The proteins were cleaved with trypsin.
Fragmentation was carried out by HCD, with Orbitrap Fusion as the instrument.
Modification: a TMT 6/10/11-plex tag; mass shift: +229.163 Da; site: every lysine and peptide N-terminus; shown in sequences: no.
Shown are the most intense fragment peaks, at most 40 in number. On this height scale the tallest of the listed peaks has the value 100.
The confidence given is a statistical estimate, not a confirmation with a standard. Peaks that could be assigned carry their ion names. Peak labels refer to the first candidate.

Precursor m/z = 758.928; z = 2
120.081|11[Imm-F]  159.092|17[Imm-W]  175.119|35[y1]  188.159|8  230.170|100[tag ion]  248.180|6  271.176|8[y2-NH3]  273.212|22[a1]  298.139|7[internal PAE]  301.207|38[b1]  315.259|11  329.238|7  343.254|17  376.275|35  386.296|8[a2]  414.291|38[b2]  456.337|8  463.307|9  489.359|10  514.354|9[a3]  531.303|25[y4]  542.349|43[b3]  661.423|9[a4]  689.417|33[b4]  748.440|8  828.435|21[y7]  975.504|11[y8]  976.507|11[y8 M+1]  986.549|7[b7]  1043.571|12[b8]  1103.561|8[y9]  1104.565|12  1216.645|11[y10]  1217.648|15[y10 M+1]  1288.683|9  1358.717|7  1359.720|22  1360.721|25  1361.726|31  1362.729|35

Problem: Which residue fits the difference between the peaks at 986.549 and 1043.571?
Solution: The spacing of 57.022 matches glycine (G), whose residue mass is 57.021.

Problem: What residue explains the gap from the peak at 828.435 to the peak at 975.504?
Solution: Measured gap 147.069 versus residue mass 147.068: a match to phenylalanine (F).

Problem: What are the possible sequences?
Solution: ALQFPAEGWLR - 99%